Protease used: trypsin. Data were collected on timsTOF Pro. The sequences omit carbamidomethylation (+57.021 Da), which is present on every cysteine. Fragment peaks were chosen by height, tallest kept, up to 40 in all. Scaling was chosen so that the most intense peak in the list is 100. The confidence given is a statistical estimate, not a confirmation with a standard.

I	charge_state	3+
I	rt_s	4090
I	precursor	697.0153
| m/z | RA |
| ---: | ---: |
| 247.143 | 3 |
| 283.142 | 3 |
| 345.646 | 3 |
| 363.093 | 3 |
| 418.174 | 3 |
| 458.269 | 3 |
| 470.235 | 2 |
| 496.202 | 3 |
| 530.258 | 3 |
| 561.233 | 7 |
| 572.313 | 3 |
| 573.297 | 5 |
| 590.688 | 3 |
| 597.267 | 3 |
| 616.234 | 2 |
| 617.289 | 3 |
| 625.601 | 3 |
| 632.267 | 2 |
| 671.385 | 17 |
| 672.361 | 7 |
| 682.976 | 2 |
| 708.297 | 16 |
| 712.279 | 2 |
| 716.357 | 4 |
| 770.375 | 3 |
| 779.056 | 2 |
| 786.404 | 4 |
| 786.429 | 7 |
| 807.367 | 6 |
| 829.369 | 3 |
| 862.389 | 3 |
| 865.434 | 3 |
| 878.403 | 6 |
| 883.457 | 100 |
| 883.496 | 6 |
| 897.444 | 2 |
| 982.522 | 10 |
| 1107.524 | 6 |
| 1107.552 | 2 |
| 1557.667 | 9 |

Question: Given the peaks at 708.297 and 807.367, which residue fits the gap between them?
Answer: Between the peaks lies a gap of 99.070, matching valine (V), for which the residue mass is 99.068.

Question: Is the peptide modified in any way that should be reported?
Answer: No reportable modification.

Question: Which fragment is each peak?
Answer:
| m/z | ion |
|---|---|
| 458.269 | y4 |
| 572.313 | y5 |
| 671.385 | y6 |
| 786.404 | y7 |
| 883.457 | y8 |
| 982.522 | y9 |
| 247.143 | b2 |
| 708.297 | b6 |
| 807.367 | b7 |
| 878.403 | b8 |
| 530.258 | b5-H2O |
| 363.093 | int DSC |
| 418.174 | int SCVA |

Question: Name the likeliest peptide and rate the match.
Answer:
  VFVDSCVATQVPDVNSVPR - 99%

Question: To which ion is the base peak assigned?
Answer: Ion: y8. m/z: 883.457. Corresponds to the last 8 residues (PDVNSVPR), charge 1+.

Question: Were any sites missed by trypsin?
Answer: The peptide contains none.